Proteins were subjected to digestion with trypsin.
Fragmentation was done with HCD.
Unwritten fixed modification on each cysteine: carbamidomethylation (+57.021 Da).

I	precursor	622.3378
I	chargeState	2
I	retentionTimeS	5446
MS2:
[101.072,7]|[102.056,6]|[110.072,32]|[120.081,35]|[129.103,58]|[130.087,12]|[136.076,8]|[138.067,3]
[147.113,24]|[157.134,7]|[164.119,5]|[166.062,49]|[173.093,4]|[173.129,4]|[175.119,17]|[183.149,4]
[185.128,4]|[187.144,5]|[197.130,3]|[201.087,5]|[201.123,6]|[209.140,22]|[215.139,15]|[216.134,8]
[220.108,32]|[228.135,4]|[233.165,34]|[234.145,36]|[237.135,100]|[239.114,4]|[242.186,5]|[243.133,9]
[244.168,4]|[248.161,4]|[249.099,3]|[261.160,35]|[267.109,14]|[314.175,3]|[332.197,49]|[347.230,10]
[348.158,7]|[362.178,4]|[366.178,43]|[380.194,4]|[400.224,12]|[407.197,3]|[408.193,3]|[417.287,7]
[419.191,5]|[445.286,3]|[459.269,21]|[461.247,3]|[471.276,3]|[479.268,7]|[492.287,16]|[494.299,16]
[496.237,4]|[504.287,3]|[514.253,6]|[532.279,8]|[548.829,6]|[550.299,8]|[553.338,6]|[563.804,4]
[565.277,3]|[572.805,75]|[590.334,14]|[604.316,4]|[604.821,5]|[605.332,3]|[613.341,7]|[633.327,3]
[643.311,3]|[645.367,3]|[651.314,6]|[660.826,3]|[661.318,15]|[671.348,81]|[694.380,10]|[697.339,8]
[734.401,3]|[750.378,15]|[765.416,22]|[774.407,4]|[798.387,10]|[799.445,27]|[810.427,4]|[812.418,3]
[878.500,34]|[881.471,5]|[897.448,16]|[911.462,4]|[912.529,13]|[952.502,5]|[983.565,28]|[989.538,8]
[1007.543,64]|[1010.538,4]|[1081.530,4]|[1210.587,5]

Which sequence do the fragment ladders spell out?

Taking the precursor at m/z 622.3378 with its charge of 2+, we get a neutral mass of 1242.661 Da.

From the C-terminus, the y series, with water plus one proton (19.018) as its origin:
y1 147.113: +128.095 = K
y2 234.145: +87.032 = S
y3 347.230: +113.085 = L/I
y4 494.299: +147.069 = F
y6 694.380: +200.081 = tentatively A + E, order unknown
y7 765.416: +71.036 = A
y8 878.500: +113.084 = L/I
y9 1007.543: +129.043 = E
Interval from the last y ion to the full peptide (MH+): 236.13 = tentatively H + V, order unknown

b series, N-terminal end first, starting from the mass of a proton (1.007):
b2 237.135: +236.128 = tentatively H + V, order unknown
b3 366.178: +129.043 = E
b5 550.299: +184.121 = tentatively A + L/I, order unknown
b7 750.378: +200.079 = tentatively A + E, order unknown
b8 897.448: +147.070 = F
b9 1010.538: +113.090 = L/I
Remaining mass between the last b ion and MH+ - H2O: 215.12 = tentatively K + S, order unknown

These steps get as far as <gap 236.128>ELA<gap 200.079>FLSK, leaving the gaps open. Read L as L or I.

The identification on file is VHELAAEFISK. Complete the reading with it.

VH weighs 236.127, for the gap of 236.128.
AE weighs 200.080, for the gap of 200.079.
Total: 1242.661 Da calculated, 1242.661 Da from the precursor.

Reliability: 99%
Peak labels: 147.11 = y1; 234.15 = y2; 347.23 = y3; 494.30 = y4; 694.38 = y6; 765.42 = y7; 878.50 = y8; 1007.54 = y9; 572.81 = y10++; 237.14 = b2; 366.18 = b3; 550.30 = b5; 750.38 = b7; 897.45 = b8; 1010.54 = b9; 129.10 = y1-H2O; 130.09 = y1-NH3; 216.13 = y2-H2O; 605.33 = y5-H2O; 989.54 = y9-H2O; 563.80 = y10-H2O++; 461.25 = b4-H2O; 209.14 = a2; 157.13 = internal LA-CO; 173.09 = internal AE-CO; 173.13 = internal IS-CO; 185.13 = internal LA; 201.09 = internal AE; 201.12 = internal IS; 215.14 = internal EL-CO; 233.17 = internal FI-CO; 239.11 = internal HE-CO; 243.13 = internal EL; 249.10 = internal HE-H2O; 261.16 = internal FI; 267.11 = internal HE; 348.16 = internal AEF; 380.19 = internal HEL; 419.19 = internal AAEF; 102.06 = immonium E; 110.07 = immonium H; 120.08 = immonium F